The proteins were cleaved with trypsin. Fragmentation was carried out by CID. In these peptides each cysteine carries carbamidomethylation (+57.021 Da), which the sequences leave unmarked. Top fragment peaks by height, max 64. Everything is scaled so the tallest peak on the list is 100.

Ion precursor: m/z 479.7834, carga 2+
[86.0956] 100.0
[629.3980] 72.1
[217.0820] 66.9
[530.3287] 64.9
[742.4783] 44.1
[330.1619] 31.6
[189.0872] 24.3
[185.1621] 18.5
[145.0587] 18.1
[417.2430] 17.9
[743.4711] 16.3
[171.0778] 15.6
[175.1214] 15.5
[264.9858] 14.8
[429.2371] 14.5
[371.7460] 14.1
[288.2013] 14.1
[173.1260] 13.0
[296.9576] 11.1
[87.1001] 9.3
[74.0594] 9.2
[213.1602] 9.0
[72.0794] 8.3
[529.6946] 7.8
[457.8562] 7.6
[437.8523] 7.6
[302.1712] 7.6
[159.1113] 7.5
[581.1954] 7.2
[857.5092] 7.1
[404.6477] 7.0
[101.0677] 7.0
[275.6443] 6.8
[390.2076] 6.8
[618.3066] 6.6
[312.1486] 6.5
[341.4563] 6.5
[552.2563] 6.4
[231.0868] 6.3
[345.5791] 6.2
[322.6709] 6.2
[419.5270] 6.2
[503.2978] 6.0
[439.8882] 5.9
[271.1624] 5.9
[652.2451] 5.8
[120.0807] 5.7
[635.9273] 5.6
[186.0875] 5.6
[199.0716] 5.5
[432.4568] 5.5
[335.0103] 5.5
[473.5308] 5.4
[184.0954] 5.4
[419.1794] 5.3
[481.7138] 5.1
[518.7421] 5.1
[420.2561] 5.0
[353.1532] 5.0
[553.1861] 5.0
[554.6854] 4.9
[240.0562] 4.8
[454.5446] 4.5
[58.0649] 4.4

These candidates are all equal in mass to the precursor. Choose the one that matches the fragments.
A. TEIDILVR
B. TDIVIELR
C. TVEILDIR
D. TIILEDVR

The answer is B, TDIVIELR.

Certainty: 99%
Peak identities: imm. L/I = 86.0956, y5 = 629.3980, b2 = 217.0820, y4 = 530.3287, y6 = 742.4783, b3 = 330.1619, a2 = 189.0872, y3 = 417.2430, y1 = 175.1214, b4 = 429.2371, y6 2+ = 371.7460, y2 = 288.2013, imm. L/I iso1 = 87.1001, a1 = 74.0594, internal-IV = 213.1602, imm. V = 72.0794, a3 = 302.1712, y7 = 857.5092, b2-H2O = 199.0716, y7-H2O 2+ = 420.2561